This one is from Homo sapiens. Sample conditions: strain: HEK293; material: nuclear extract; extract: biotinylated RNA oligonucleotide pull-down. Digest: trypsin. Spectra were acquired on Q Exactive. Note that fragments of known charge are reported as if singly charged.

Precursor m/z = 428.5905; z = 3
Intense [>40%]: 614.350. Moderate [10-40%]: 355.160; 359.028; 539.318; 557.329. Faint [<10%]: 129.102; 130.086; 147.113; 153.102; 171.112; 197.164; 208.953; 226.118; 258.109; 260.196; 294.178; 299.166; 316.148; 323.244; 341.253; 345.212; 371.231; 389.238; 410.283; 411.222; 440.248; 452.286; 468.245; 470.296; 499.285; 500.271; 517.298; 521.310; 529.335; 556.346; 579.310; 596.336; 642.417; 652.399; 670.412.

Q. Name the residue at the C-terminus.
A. The residue is lysine (K).

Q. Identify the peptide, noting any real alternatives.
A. KLVESLPQEIK, very strong, 99%

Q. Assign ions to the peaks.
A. 147.11 (y1) | 260.20 (y2) | 389.24 (y3) | 517.30 (y4) | 614.35 (y5) | 341.25 (b3) | 470.30 (b4) | 557.33 (b5) | 670.41 (b6) | 129.10 (y1-18) | 130.09 (y1-17) | 371.23 (y3-18) | 499.29 (y4-18) | 500.27 (y4-17) | 596.34 (y5-18) | 299.17 (y5-17^2+) | 323.24 (b3-18) | 452.29 (b4-18) | 539.32 (b5-18) | 652.40 (b6-18) | 529.34 (a5) | 642.42 (a6) | 226.12 (int. PQ) | 258.11 (int. QE) | 316.15 (int. VES) | 355.16 (int. PQE) | 468.25 (int. LPQE)

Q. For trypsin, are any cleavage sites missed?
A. Yes, 1: after K1.

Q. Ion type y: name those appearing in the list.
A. y1, y2, y3, y4 and y5.